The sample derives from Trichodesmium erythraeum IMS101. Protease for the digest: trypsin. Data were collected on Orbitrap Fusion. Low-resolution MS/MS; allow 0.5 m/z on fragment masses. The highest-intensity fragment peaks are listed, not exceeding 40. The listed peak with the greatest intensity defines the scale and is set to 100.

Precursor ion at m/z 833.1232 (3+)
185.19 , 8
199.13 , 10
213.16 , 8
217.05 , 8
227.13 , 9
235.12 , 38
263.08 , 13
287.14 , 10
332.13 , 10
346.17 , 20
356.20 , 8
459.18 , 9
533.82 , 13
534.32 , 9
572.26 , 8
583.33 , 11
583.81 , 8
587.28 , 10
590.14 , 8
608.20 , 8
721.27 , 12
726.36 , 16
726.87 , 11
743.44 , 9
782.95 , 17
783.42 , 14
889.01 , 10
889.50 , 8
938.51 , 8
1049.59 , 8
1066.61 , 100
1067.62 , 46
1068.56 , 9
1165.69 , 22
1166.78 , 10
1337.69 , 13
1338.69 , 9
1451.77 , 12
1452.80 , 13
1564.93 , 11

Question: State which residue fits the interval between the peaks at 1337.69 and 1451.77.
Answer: Subtraction gives 114.08, which matches the residue mass of asparagine (N) (114.04).

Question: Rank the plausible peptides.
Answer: DFSEELLVLNGDVPLLRPETIK [very strong, 99%]

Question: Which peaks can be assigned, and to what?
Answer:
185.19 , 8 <unassigned>
199.13 , 10 <unassigned>
213.16 , 8 <unassigned>
217.05 , 8 <unassigned>
227.13 , 9 <unassigned>
235.12 , 38 <a2>
263.08 , 13 <b2>
287.14 , 10 <unassigned>
332.13 , 10 <b3-H2O>
346.17 , 20 <unassigned>
356.20 , 8 <unassigned>
459.18 , 9 <unassigned>
533.82 , 13 <y9++>
534.32 , 9 <unassigned>
572.26 , 8 <unassigned>
583.33 , 11 <y10++>
583.81 , 8 <unassigned>
587.28 , 10 <y5>
590.14 , 8 <b5-H2O>
608.20 , 8 <b5>
721.27 , 12 <b6>
726.36 , 16 <unassigned>
726.87 , 11 <y13++>
743.44 , 9 <y6>
782.95 , 17 <y14++>
783.42 , 14 <unassigned>
889.01 , 10 <y16++>
889.50 , 8 <unassigned>
938.51 , 8 <unassigned>
1049.59 , 8 <y9-NH3>
1066.61 , 100 <y9>
1067.62 , 46 <y9 iso1>
1068.56 , 9 <unassigned>
1165.69 , 22 <y10>
1166.78 , 10 <y10 iso1>
1337.69 , 13 <y12>
1338.69 , 9 <y12 iso1>
1451.77 , 12 <y13>
1452.80 , 13 <y13 iso1>
1564.93 , 11 <y14>

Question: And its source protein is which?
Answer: Bifunctional protein GlmU (glmU, Q118R6), residues 101 to 122.